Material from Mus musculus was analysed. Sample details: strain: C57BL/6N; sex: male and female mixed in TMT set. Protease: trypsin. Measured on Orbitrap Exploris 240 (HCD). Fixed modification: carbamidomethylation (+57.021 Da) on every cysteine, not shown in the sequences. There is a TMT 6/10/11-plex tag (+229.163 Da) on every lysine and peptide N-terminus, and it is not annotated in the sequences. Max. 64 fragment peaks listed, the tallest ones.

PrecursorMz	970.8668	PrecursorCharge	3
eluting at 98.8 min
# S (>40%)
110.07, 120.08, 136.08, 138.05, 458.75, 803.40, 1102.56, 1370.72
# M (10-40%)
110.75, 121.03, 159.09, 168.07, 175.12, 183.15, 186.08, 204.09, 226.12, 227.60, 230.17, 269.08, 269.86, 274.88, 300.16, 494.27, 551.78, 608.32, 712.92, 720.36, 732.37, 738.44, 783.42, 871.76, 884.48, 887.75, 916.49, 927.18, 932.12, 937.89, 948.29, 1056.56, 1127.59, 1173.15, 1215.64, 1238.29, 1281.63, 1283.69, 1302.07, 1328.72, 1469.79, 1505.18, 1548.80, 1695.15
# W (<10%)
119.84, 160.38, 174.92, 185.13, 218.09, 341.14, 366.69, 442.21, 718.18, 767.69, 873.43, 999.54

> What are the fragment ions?
110.07 = Imm-H; 159.09 = Imm-W; 175.12 = y1; 230.17 = whole tag; 300.16 = internal LAD; 732.37 = b4; 783.42 = y6; 803.40 = b5; 884.48 = y7; 916.49 = b6; 1056.56 = y9; 1102.56 = b8; 1127.59 = y10; 1215.64 = b9; 1283.69 = y12; 1328.72 = b10; 1370.72 = y13; 1469.79 = y14

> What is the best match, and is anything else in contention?
  QMGWALADLLLVSGVATATTLAWHR, confident, 99%

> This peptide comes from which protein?
Translocator protein (Tspo, P50637), residues 104 to 128.

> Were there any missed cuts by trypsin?
None present.

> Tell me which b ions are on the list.
b4, b5, b6, b8, b9 and b10.

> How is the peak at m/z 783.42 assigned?
mz=783.42; ion=y6; description=the last 6 residues (TLAWHR), charge 1+